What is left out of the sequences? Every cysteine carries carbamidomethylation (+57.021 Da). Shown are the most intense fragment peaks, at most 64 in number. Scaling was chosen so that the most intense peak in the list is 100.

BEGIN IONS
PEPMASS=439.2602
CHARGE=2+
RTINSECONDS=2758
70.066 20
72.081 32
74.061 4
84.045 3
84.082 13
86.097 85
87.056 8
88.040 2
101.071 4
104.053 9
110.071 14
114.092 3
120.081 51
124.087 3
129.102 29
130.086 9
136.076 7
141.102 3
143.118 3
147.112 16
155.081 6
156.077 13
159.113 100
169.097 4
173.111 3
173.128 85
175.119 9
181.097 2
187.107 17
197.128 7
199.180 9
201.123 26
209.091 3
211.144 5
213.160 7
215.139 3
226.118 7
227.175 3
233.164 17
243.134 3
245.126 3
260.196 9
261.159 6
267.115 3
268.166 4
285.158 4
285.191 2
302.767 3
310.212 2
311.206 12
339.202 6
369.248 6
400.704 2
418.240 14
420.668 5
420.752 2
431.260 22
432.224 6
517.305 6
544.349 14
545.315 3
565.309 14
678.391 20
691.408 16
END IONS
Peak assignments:
* 147.112 = y1 +K
* 260.196 = y2 +I
* 431.260 = y4 +GN
* 544.349 = y5 +L
* 691.408 = y6 +F
* 187.107 = b2 +SV
* 129.102 = y1-H2O
* 130.086 = y1-NH3
* 169.097 = b2-H2O
* 159.113 = a2
* 233.164 = int(FL-CO)
* 261.159 = int(FL)
* 432.224 = int(FLGN)
* 72.081 = immonium V
* 84.082 = immonium K-NH3
* 86.097 = immonium L/I
* 87.056 = immonium N
* 120.081 = immonium F
Candidates, best first:
  SVFLGNIK, probability 99%
Mods: none
Molecular formula: C41H68N10O11
Calculated mass: 876.5069 Da
Precursor mass error: -1.2 ppm
Protein: 6-phosphogluconate dehydrogenase, decarboxylating (Pgd, P41572)
Position in protein: 368-375

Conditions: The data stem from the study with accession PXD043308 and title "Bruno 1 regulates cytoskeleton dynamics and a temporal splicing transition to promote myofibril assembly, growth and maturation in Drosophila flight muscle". The sample was prepared from Drosophila melanogaster. Sample details: material: flight muscle. The peptides result from digestion with trypsin. How were the spectra acquired? On Q Exactive HF, using HCD.